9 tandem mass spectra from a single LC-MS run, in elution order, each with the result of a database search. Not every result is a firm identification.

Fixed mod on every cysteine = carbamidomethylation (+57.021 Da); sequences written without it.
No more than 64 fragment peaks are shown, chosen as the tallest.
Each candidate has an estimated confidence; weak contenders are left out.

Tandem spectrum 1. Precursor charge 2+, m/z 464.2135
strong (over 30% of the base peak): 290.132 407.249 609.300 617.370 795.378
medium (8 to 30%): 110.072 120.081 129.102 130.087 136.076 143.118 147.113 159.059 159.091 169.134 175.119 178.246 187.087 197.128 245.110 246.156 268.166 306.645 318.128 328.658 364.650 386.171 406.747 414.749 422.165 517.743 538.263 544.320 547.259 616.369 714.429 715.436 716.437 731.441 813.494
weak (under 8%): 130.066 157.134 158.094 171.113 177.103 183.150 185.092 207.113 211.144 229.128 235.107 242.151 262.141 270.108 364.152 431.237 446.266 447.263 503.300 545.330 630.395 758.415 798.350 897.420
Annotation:
y1 +R 175.119
y2 +A 246.156
y4 +YE 538.263
y5 +A 609.300
y6 +W 795.378
b2 +MW 318.128
y1-NH3 158.094
y2-NH3 229.128
a2 290.132
AYE internal 364.152
imm Y 136.076
imm W 159.091
Top hit: MWAYEAR selected as M+1
Confidence: almost certain
Competing matches: none
PTMs: none
Explained intensity: 34%
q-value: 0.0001

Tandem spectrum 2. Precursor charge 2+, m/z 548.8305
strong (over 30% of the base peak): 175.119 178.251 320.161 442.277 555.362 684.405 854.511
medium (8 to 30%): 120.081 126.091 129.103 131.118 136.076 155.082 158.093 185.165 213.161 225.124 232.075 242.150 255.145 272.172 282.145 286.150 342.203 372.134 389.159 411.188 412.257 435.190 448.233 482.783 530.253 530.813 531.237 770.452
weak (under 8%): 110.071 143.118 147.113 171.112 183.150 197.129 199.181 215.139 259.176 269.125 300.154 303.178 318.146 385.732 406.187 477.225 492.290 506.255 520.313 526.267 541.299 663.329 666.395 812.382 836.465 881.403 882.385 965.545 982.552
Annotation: no assignments
Top hit: no reliable match

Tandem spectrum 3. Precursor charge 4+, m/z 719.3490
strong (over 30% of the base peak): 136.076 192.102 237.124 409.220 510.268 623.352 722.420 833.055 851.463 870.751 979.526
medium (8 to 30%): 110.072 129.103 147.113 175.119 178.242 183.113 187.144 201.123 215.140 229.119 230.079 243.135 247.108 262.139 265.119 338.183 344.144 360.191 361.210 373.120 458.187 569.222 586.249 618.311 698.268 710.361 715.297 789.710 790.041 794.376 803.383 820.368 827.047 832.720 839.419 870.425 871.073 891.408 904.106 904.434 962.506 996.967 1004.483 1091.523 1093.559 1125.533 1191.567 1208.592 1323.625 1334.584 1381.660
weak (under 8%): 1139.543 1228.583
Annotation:
y1 +K 147.113
y2 +D 262.139
y3 +V 361.210
y5 +EQ 618.311
y7 +SD 820.368
y8 +A 891.408
y9 +L 1004.483
y10 +S 1091.523
y11 +H 1228.583
y21^3+ 789.710
y22^3+ +E 832.720
y23^3+ +L 870.425
y24^3+ +T 904.106
b2 +YT 265.119
y1-H2O 129.103
y20-H2O^2+ 1125.533
b2-H2O 247.108
b3-H2O 360.191
a2 237.124
HSL internal 338.183
HSLA internal 409.220
imm H 110.072
imm Y 136.076
y21^3+ isotope 790.041
y22^3+ isotope 833.055
y24^3+ isotope 904.434
Top hit: YTLEVERPDGQVEEHSLASDEQVDK selected as M+1
Confidence: highly likely
Competing matches: none
PTMs: none
Explained intensity: 40%
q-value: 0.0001
Protein's organism: Moorella thermoacetica

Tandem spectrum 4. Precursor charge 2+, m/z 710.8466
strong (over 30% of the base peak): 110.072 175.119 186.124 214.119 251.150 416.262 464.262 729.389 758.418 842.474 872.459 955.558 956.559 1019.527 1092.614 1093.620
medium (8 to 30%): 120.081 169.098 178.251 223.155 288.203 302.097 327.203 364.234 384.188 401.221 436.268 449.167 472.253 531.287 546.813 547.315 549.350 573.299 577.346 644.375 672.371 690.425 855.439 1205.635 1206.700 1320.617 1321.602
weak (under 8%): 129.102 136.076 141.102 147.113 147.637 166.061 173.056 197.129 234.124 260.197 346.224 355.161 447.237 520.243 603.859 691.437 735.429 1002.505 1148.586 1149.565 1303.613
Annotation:
y1 +R 175.119
y2 +I 288.203
y3 +Q 416.262
y4 +D 531.287
y5 +L 644.375
y11 1320.617
b2 +VN 214.119
y7-H2O 855.439
y8-H2O 1002.505
a2 186.124
imm F 120.081
Top hit: VNGEFNDLDQIR selected as M+1
Confidence: almost certain
Competing matches: none
PTMs: none
Explained intensity: 19%
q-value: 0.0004
Protein's organism: Neomoorella thermoacetica

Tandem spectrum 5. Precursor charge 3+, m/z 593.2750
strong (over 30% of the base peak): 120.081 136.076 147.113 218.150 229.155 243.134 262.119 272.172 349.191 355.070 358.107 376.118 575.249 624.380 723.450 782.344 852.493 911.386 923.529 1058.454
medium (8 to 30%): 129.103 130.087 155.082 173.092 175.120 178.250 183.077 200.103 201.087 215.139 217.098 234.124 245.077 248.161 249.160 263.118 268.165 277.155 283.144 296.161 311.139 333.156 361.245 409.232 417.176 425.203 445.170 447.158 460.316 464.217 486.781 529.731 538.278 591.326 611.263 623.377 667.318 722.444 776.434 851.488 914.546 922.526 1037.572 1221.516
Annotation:
y1 +R 175.120
y2 +P 272.172
y3 +H 409.232
y4 +E 538.278
y5 +E 667.318
y6 +D 782.344
y7 +E 911.386
y8 +F 1058.454
y8^2+ 529.731
y9 +Y 1221.516
y9^2+ 611.263
b2 +EA 201.087
b2-H2O 183.077
b3-H2O 296.161
b4-H2O 425.203
a2 173.092
imm F 120.081
imm Y 136.076
Top hit: EALELYFEDEEHPR selected as M+1
Confidence: almost certain
Competing matches: none
PTMs: none
Explained intensity: 32%
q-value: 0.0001
Protein's organism: Moorella thermoacetica

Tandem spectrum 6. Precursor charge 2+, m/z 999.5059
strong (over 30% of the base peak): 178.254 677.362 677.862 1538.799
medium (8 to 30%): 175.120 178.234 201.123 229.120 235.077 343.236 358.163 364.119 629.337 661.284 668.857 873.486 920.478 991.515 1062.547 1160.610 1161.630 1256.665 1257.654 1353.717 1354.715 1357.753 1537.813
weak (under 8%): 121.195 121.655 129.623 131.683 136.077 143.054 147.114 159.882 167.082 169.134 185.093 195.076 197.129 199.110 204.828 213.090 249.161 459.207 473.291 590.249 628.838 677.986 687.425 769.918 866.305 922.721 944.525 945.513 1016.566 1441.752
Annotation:
y1 +R 175.120
y4 +NAI 473.291
y6 +TI 687.425
y8 +GE 873.486
y9 +A 944.525
y13 1256.665
y13^2+ 628.838
y14 +P 1353.717
y14^2+ 677.362
y16 +PS 1537.813
b2 +DL 229.120
b3 +E 358.163
b4 +T 459.207
y14-NH3^2+ 668.857
a2 201.123
y13^2+ isotope 629.337
y14^2+ isotope 677.862
y14 isotope 1354.715
Top hit: DLETPSPPGSAAGETINAIR selected as M+2
Confidence: almost certain
Competing matches: none
PTMs: none
Explained intensity: 51%
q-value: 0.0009

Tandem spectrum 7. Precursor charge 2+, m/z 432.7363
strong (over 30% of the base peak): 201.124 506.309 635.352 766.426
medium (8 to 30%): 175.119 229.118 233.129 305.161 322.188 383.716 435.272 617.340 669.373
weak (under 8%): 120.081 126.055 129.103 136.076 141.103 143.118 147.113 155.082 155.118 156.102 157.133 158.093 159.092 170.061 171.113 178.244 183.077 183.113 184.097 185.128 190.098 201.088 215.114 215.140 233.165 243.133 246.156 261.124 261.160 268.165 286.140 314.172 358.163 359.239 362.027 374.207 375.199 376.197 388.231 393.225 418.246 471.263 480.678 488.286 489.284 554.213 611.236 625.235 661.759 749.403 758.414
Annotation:
y1 +R 175.119
y2 +F 322.188
y3 +I 435.272
y4 +A 506.309
y5 +E 635.352
b2 +DL 229.118
b3 +E 358.163
y1-NH3 158.093
y2-NH3 305.161
y3-NH3 418.246
y4-NH3 489.284
y5-H2O 617.340
a2 201.124
AI-CO internal 157.133
EA-H2O internal 183.077
AI internal 185.128
EA internal 201.088
LE-CO internal 215.140
IF-CO internal 233.165
LE internal 243.133
IF internal 261.160
LEA internal 314.172
imm F 120.081
Top hit: DLEAIFR selected as M+1
Confidence: almost certain
Competing matches: none
PTMs: none
Explained intensity: 67%
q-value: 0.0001

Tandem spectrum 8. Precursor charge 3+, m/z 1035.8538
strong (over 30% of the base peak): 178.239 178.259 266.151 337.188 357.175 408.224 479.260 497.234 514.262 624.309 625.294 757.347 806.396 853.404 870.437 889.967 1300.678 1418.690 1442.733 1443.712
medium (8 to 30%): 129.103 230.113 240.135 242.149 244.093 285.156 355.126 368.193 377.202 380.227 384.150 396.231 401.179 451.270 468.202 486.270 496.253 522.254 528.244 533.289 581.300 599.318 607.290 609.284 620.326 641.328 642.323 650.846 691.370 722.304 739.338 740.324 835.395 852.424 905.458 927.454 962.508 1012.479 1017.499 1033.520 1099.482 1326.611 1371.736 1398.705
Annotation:
y3 +TEK 377.202
y5 +GV 533.289
y6 +S 620.326
y7 +A 691.370
y8 +D 806.396
y9 +V 905.458
y10 +Q 1033.520
y13 +PGL 1300.678
y13^2+ 650.846
y14 +A 1371.736
y15 +A 1442.733
y19^2+ 889.967
b9 927.454
b11 +GD 1099.482
b13 +VQ 1326.611
y1-H2O 129.103
y13-NH3^2+ 642.323
b4-NH3 355.126
b5-NH3 468.202
b6-NH3 581.300
PAA internal 240.135
AGD internal 244.093
PPA internal 266.151
AAAA internal 285.156
PPAA internal 337.188
AGDL internal 357.175
PPAAA internal 408.224
PPAAAA internal 479.260
Top hit: QAGDLLEEAGDVQPPAAAAPGLQVDASGVTEK selected as M+1
Confidence: highly likely
Competing matches: none
PTMs: none
Explained intensity: 46%
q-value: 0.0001
Protein's organism: Moorella thermoacetica

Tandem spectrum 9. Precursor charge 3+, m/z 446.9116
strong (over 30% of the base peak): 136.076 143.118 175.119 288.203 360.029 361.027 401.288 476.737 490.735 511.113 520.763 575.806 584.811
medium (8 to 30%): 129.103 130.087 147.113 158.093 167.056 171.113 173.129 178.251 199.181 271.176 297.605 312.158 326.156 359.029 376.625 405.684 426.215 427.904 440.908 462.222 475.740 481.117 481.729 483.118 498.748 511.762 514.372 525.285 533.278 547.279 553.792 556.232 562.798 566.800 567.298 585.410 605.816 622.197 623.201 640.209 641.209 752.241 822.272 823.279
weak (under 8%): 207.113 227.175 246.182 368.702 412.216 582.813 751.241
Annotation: no assignments
Top hit: unidentified

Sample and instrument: Organism: Moorella thermoacetica ATCC 39073. Conditions of this sample: strain: ATCC 39073. Proteolytic enzyme: trypsin. Recorded with HCD fragmentation (instrument: Orbitrap Fusion Lumos).